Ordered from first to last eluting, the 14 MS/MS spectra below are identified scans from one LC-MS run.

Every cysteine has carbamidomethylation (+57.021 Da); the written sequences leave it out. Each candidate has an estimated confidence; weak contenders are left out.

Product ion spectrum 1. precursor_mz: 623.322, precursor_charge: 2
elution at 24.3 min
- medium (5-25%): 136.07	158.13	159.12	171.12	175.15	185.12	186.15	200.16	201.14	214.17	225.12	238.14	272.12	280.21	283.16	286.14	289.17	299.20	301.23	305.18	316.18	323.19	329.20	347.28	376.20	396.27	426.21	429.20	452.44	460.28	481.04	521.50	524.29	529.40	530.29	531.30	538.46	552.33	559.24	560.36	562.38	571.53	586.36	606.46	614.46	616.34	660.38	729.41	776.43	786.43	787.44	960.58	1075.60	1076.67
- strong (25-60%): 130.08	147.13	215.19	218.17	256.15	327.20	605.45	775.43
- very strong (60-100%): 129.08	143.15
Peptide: GIDGKDEAIEAK
Certainty: near certain
Close rivals: none in contention
PTMs: none
Formula: C52H88N14O21
Matched intensity: 47%
Residues whose order the peaks leave open: G1-I2
Fragment ions: 147.13 y1, 218.17 y2, 347.28 y3, 460.28 y4, 531.30 y5, 660.38 y6, 775.43 y7, 452.44 y8++, 960.58 y9, 1075.60 y10, 538.46 y10++, 171.12 b2, 286.14 b3, 586.36 b6, 786.43 b8, 129.08 y1-H2O, 200.16 y2-H2O, 201.14 y2-NH3, 329.20 y3-H2O, 143.15 a2, 614.46 parent-H2O++, 776.43 y7 iso1, 787.44 b8 iso1, 1076.67 y10 iso1

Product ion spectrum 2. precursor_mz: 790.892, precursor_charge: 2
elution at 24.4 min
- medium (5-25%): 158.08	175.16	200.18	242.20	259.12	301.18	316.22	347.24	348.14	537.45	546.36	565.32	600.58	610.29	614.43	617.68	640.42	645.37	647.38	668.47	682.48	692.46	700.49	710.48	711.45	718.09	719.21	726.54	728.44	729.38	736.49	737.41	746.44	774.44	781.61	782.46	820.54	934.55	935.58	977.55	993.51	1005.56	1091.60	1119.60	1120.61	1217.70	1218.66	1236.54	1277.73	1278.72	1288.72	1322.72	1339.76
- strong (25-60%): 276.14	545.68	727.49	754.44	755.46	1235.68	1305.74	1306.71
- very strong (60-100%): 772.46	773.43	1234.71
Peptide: SGPPDRPLNANDAKE
Certainty: near certain
Close rivals: none in contention
PTMs: none
Formula: C65H105N21O25
Matched intensity: 43%
Residues whose order the peaks leave open: S1-G2, P4-R6, P7-L8, K14-E15
Fragment ions: 276.14 y2, 347.24 y3, 647.38 y6, 1339.76 y12, 719.21 y13++, 242.20 b3, 610.29 b6, 820.54 b8, 934.55 b9, 1005.56 b10, 1119.60 b11, 1234.71 b12, 1305.74 b13, 259.12 y2-NH3, 1322.72 y12-NH3, 1217.70 b12-NH3, 1288.72 b13-NH3, 977.55 a10, 1091.60 a11, 1277.73 a13, 935.58 b9 iso1, 1120.61 b11 iso1, 1218.66 b12-NH3 iso1, 1235.68 b12 iso1, 1306.71 b13 iso1

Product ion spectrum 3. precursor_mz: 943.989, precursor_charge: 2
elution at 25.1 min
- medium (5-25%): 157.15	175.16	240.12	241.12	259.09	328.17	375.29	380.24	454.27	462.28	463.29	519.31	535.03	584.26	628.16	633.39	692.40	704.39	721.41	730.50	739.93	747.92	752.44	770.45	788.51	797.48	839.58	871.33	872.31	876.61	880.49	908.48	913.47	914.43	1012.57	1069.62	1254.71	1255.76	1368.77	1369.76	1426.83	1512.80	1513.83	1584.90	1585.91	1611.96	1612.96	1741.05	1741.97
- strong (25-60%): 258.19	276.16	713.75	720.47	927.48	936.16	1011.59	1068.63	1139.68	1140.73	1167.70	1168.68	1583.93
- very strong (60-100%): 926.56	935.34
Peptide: RPTVGGPSSTAGVSNGSVEK
Certainty: near certain
Close rivals: none in contention
PTMs: none
Formula: C77H131N25O30
Matched intensity: 53%
Residues whose order the peaks leave open: R1-V4, G5-S8, T10-A11
Fragment ions: 276.16 y2, 375.29 y3, 462.28 y4, 519.31 y5, 633.39 y6, 720.47 y7, 876.61 y9, 454.27 b4, 752.44 b8, 839.58 b9, 1011.59 b11, 1068.63 b12, 535.03 b12++, 1167.70 b13, 1254.71 b14, 1368.77 b15, 1512.80 b17, 1611.96 b18, 1741.05 b19, 258.19 y2-H2O, 1139.68 a13, 935.34 parent-H2O++, 721.41 y7 iso1, 1012.57 b11 iso1, 1069.62 b12 iso1, 1168.68 b13 iso1, 1255.76 b14 iso1, 1369.76 b15 iso1, 1513.83 b17 iso1, 1612.96 b18 iso1

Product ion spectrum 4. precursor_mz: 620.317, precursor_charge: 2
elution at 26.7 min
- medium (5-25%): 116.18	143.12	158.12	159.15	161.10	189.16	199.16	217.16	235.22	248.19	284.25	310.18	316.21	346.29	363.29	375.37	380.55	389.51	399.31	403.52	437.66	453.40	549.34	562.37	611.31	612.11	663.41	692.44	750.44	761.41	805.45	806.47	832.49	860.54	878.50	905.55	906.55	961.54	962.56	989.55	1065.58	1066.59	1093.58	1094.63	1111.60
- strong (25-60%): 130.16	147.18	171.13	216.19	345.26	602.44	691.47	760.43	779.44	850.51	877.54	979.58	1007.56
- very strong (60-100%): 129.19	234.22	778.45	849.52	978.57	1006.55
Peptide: RLEYESVESK
Certainty: near certain
Close rivals: none in contention
PTMs: none
Formula: C53H86N14O20
Matched intensity: 56%
Residues whose order the peaks leave open: R1-E3
Fragment ions: 147.18 y1, 234.22 y2, 363.29 y3, 549.34 y5, 399.31 b3, 562.37 b4, 691.47 b5, 778.45 b6, 877.54 b7, 1006.55 b8, 1093.58 b9, 216.19 y2-H2O, 345.26 y3-H2O, 760.43 b6-H2O, 860.54 b7-NH3, 989.55 b8-NH3, 129.19 a1, 663.41 a5, 750.44 a6, 1065.58 y9-H2O or a9, 611.31 parent-H2O++, 692.44 b5 iso1, 779.44 b6 iso1, 878.50 b7 iso1, 1007.56 b8 iso1, 1094.63 b9 iso1

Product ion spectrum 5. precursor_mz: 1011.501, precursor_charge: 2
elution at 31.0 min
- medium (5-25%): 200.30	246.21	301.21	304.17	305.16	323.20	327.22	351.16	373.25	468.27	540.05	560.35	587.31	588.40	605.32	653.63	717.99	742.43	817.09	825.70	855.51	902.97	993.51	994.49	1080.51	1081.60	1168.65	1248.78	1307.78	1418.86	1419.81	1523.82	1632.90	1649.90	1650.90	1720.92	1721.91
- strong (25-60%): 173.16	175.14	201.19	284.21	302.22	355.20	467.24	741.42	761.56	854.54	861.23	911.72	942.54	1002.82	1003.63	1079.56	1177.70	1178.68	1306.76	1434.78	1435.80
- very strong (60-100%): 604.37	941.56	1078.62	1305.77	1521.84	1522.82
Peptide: SLTAQSEGAVHSLHHYER
Certainty: near certain
Close rivals: none in contention
PTMs: none
Formula: C86H132N28O29
Matched intensity: 85%
Residues whose order the peaks leave open: S1-L2
Fragment ions: 175.14 y1, 304.17 y2, 467.24 y3, 604.37 y4, 741.42 y5, 854.54 y6, 941.56 y7, 1078.62 y8, 1177.70 y9, 1248.78 y10, 1305.77 y11, 653.63 y11++, 1434.78 y12, 717.99 y12++, 1521.84 y13, 761.56 y13++, 1649.90 y14, 825.70 y14++, 1720.92 y15, 861.23 y15++, 911.72 y16++, 201.19 b2, 302.22 b3, 373.25 b4, 588.40 b6, 1081.60 b11, 1168.65 b12, 1418.86 b14, 587.31 y4-NH3, 1632.90 y14-NH3, 284.21 b3-H2O, 355.20 b4-H2O, 173.16 a2, 560.35 a6, 1002.82 parent-H2O++, 468.27 y3 iso1, 605.32 y4 iso1, 742.43 y5 iso1, 855.51 y6 iso1, 942.54 y7 iso1, 1079.56 y8 iso1, 1178.68 y9 iso1, 1306.76 y11 iso1, 1419.81 b14 iso1, 1435.80 y12 iso1, 1522.82 y13 iso1, 1650.90 y14 iso1, 1721.91 y15 iso1

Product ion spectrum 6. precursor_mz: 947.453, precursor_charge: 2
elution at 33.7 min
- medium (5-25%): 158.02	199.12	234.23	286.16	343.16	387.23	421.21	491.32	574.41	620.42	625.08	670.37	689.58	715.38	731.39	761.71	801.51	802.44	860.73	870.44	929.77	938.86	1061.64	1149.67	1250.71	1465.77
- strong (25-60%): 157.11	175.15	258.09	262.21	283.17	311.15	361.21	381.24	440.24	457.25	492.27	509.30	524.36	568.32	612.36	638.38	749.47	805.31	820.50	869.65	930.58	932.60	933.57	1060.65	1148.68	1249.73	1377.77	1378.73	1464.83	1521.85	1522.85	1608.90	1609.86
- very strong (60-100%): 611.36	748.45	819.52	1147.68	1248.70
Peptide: GVESGSETSQLAHSYVSR
Certainty: near certain
Close rivals: none in contention
PTMs: none
Formula: C78H124N24O31
Matched intensity: 69%
Residues whose order the peaks leave open: G1-V2
Fragment ions: 175.15 y1, 262.21 y2, 361.21 y3, 524.36 y4, 611.36 y5, 748.45 y6, 819.52 y7, 932.60 y8, 1060.65 y9, 1147.68 y10, 574.41 y10++, 1248.70 y11, 625.08 y11++, 1377.77 y12, 689.58 y12++, 1464.83 y13, 1521.85 y14, 761.71 y14++, 1608.90 y15, 805.31 y15++, 869.65 y16++, 157.11 b2, 286.16 b3, 731.39 y6-NH3, 801.51 y7-H2O, 258.09 a3, 860.73 b17++ or y16-H2O++, 938.86 parent-H2O++, 612.36 y5 iso1, 749.47 y6 iso1, 820.50 y7 iso1, 933.57 y8 iso1, 1061.64 y9 iso1, 1148.68 y10 iso1, 1249.73 y11 iso1, 1378.73 y12 iso1, 1465.77 y13 iso1, 1522.85 y14 iso1, 1609.86 y15 iso1

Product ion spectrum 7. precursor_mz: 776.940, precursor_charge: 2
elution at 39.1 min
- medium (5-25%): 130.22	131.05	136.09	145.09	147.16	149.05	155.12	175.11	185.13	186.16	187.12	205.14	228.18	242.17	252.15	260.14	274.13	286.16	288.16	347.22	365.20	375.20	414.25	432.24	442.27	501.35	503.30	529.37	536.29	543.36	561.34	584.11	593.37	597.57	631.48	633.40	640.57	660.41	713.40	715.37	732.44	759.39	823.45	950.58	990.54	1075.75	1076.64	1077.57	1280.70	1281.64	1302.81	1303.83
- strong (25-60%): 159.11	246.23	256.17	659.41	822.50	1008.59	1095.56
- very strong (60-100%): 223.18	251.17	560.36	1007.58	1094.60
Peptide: HLNIDTSKDGLLVK
Certainty: near certain
Close rivals: none in contention
PTMs: none
Formula: C68H117N19O22
Matched intensity: 30%
Residues whose order the peaks leave open: H1-L2, T6-D9, G10-L12
Fragment ions: 147.16 y1, 246.23 y2, 529.37 y5, 1075.75 y10, 1302.81 y12, 251.17 b2, 365.20 b3, 593.37 b5, 228.18 y2-H2O, 347.22 b3-H2O, 1007.58 b9-NH3, 223.18 a2, 1008.59 b9-NH3 iso1, 1303.83 y12 iso1

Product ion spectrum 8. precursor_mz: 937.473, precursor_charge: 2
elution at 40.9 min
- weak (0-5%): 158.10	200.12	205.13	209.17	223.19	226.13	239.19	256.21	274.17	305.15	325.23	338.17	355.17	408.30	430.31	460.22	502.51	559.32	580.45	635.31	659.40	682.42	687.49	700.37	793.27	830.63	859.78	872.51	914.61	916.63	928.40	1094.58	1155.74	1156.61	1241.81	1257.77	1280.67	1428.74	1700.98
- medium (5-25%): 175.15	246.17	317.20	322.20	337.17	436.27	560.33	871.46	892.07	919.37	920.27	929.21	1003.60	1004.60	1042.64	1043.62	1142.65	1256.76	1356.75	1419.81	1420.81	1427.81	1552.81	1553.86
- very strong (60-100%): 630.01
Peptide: GVCLADVRPAQQQEFR
Certainty: near certain
Close rivals: none in contention
PTMs: only the fixed ones
Formula: C79H128N26O25S
Matched intensity: 53%
Residues whose order the peaks leave open: G1-C3, A5-D6, P9-E14
Fragment ions: 175.15 y1, 322.20 y2, 1003.60 y8, 502.51 y8++, 580.45 y9++, 630.01 y10++, 317.20 b3, 430.31 b4, 871.46 b8, 1552.81 b14, 158.10 y1-NH3, 305.15 y2-NH3, 1142.65 y9-NH3, 1356.75 y11-NH3, 1427.81 y12-NH3, 929.21 parent-NH3++, 872.51 b8 iso1, 1004.60 y8 iso1, 1428.74 y12-NH3 iso1, 1553.86 b14 iso1

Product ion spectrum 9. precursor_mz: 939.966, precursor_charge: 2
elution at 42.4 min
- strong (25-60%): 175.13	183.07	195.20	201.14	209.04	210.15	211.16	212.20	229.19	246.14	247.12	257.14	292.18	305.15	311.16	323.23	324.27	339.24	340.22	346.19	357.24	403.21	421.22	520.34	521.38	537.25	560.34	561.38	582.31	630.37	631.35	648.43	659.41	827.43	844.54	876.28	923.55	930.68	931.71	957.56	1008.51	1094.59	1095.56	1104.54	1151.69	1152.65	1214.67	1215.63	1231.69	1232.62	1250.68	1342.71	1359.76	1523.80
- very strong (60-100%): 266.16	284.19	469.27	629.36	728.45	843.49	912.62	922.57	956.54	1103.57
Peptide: KVEYQQFLDVCGQHK
Certainty: near certain
Close rivals: none in contention
PTMs: only the fixed ones
Formula: C83H127N23O25S
Matched intensity: 46%
Residues whose order the peaks leave open: V2-E3, G12-Q13, H14-K15
Fragment ions: 284.19 y2, 469.27 y4, 629.36 y5, 728.45 y6, 843.49 y7, 956.54 y8, 1103.57 y9, 1231.69 y10, 1359.76 y11, 876.28 y14++, 357.24 b3, 520.34 b4, 648.43 b5, 1151.69 b9, 1250.68 b10, 266.16 y2-H2O, 210.15 b2-H2O, 339.24 b3-H2O, 631.35 b5-NH3, 630.37 y5 iso1, 844.54 y7 iso1, 957.56 y8 iso1, 1104.54 y9 iso1, 1152.65 b9 iso1, 1232.62 y10 iso1

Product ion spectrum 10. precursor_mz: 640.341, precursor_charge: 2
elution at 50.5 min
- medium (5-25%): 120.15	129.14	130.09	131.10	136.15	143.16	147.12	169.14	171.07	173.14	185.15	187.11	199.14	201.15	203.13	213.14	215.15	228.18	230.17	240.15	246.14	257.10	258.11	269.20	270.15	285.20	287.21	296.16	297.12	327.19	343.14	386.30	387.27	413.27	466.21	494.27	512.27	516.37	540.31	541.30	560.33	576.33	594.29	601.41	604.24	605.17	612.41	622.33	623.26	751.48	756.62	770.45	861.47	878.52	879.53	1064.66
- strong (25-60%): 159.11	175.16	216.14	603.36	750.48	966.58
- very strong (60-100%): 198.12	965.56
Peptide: GSAVSQFSELVR
Certainty: near certain
Close rivals: none in contention
PTMs: none
Formula: C55H90N16O19
Matched intensity: 45%
Residues whose order the peaks leave open: G1-A3, L10-V11
Fragment ions: 175.16 y1, 387.27 y3, 516.37 y4, 603.36 y5, 750.48 y6, 878.52 y7, 965.56 y8, 1064.66 y9, 216.14 b3, 861.47 y7-NH3, 198.12 b3-H2O, 512.27 b6-H2O, 287.21 a4, 120.15 imm. F, 751.48 y6 iso1, 879.53 y7 iso1, 966.58 y8 iso1

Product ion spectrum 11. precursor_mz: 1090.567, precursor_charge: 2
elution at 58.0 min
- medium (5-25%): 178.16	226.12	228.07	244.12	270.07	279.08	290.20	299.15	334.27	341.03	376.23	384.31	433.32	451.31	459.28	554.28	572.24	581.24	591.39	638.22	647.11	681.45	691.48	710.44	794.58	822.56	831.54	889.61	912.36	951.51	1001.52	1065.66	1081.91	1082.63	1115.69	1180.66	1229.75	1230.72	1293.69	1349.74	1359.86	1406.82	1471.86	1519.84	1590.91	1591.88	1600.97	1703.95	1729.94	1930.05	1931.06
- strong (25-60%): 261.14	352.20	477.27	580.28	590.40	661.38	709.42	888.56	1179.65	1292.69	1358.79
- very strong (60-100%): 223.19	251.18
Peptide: HLTVEEIENNIGGLAITDNK
Certainty: near certain
Close rivals: none in contention
PTMs: none
Formula: C93H154N26O34
Matched intensity: 89%
Residues whose order the peaks leave open: H1-L2, N19-K20
Fragment ions: 261.14 y2, 376.23 y3, 477.27 y4, 590.40 y5, 661.38 y6, 831.54 y8, 888.56 y9, 1001.52 y10, 1115.69 y11, 1229.75 y12, 1358.79 y13, 1471.86 y14, 1600.97 y15, 1729.94 y16, 1930.05 y18, 251.18 b2, 352.20 b3, 451.31 b4, 580.28 b5, 709.42 b6, 822.56 b7, 951.51 b8, 1065.66 b9, 1179.65 b10, 1292.69 b11, 647.11 b11++, 1349.74 b12, 1406.82 b13, 1519.84 b14, 1590.91 b15, 1703.95 b16, 244.12 y2-NH3, 459.28 y4-H2O, 334.27 b3-H2O, 433.32 b4-H2O, 691.48 b6-H2O, 223.19 a2, 681.45 a6, 794.58 a7, 1081.91 parent-H2O++, 581.24 b5 iso1, 591.39 y5 iso1, 710.44 b6 iso1, 889.61 y9 iso1, 1180.66 b10 iso1, 1230.72 y12 iso1, 1293.69 b11 iso1, 1359.86 y13 iso1, 1591.88 b15 iso1, 1931.06 y18 iso1

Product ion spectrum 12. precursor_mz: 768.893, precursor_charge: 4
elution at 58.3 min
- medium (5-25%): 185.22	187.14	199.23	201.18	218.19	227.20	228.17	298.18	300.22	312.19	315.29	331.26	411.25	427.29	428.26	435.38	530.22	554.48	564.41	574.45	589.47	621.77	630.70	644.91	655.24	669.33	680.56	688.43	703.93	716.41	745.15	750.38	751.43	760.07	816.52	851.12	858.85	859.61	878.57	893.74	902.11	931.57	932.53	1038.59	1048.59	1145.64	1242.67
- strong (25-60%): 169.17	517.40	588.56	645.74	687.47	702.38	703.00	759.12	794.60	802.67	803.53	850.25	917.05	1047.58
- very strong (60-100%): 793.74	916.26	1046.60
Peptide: LLAHEGSGICHIDLSLNPVDDEGLGELAK
Certainty: near certain
Close rivals: none in contention
PTMs: only the fixed ones
Formula: C132H214N36O46S
Matched intensity: 57%
Residues whose order the peaks leave open: G6-I9, L16-N17, G23-L24, G25-E26, A28-K29
Fragment ions: 218.19 y2, 331.26 y3, 517.40 y5, 687.47 y7, 816.52 y8, 931.57 y9, 1046.60 y10, 1145.64 y11, 1242.67 y12, 227.20 b2, 298.18 b3, 435.38 b4, 564.41 b5, 878.57 b9, 1038.59 b10, 588.56 b11++, 644.91 b12++, 702.38 b13++, 759.12 b14++, 802.67 b15++, 916.26 b17++, 201.18 y2-NH3, 793.74 b15-H2O++, 850.25 b16-H2O++, 199.23 a2, 688.43 y7 iso1, 932.53 y9 iso1, 1047.58 y10 iso1

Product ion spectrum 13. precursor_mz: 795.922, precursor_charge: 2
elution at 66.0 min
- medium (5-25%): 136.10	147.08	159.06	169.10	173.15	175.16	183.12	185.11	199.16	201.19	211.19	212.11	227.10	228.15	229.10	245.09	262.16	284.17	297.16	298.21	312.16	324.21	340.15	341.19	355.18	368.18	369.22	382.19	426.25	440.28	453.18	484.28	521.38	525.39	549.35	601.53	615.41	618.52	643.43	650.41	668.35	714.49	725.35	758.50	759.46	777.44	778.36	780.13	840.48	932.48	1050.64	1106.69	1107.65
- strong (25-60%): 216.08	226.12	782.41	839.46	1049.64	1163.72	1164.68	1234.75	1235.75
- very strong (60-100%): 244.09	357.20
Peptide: NELAGGPLGGGFNFLK
Certainty: near certain
Close rivals: none in contention
PTMs: none
Formula: C73H111N19O21
Matched intensity: 53%
Residues whose order the peaks leave open: N1-E2, P7-L8, N13-L15
Fragment ions: 147.08 y1, 521.38 y4, 668.35 y5, 725.35 y6, 782.41 y7, 839.46 y8, 1049.64 y10, 1106.69 y11, 1163.72 y12, 1234.75 y13, 244.09 b2, 357.20 b3, 650.41 y5-H2O, 226.12 b2-H2O, 340.15 b3-NH3, 216.08 a2, 525.39 y10++ or b6-NH3, 840.48 y8 iso1, 1050.64 y10 iso1, 1107.65 y11 iso1, 1164.68 y12 iso1, 1235.75 y13 iso1

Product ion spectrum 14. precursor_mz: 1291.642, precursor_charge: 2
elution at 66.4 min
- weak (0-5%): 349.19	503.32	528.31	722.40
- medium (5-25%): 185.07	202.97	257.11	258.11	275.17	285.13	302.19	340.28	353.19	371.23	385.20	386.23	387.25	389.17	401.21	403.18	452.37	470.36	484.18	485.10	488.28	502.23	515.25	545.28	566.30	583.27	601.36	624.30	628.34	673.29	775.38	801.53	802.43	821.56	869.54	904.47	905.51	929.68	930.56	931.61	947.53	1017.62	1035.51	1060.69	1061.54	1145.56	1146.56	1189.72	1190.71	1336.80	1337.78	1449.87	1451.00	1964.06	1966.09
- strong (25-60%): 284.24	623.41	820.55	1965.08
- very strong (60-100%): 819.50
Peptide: TTVVSMPCQELFELQPVGYQQK
Certainty: near certain
Close rivals: none in contention
PTMs: only the fixed ones
Formula: C114H180N28O36S2
Matched intensity: 65%
Residues whose order the peaks leave open: T1-V3, P7-E10, Q21-K22
Fragment ions: 275.17 y2, 403.18 y3, 566.30 y4, 623.41 y5, 722.40 y6, 819.50 y7, 947.53 y8, 1060.69 y9, 1189.72 y10, 1336.80 y11, 1449.87 y12, 1964.06 y16, 302.19 b3, 401.21 b4, 488.28 b5, 257.11 y2-H2O, 386.23 y3-NH3, 801.53 y7-H2O, 802.43 y7-NH3, 929.68 y8-H2O, 930.56 y8-NH3, 185.07 b2-H2O, 284.24 b3-H2O, 470.36 b5-H2O, 601.36 b6-H2O, 387.25 y3-NH3 iso1, 624.30 y5 iso1, 820.55 y7 iso1, 931.61 y8-NH3 iso1, 1061.54 y9 iso1, 1337.78 y11 iso1, 1451.00 y12 iso1, 1965.08 y16 iso1

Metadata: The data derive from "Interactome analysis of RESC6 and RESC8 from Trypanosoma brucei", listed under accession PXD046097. The biological material was derived from Trypanosoma brucei. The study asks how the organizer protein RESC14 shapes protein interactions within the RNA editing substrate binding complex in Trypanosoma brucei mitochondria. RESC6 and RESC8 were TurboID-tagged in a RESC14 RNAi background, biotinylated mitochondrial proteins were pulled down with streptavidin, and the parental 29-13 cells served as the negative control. For digestion, trypsin was used. Spectra from Orbitrap Fusion Lumos, fragmentation method HCD. Fragment m/z values are accurate only to about 0.5.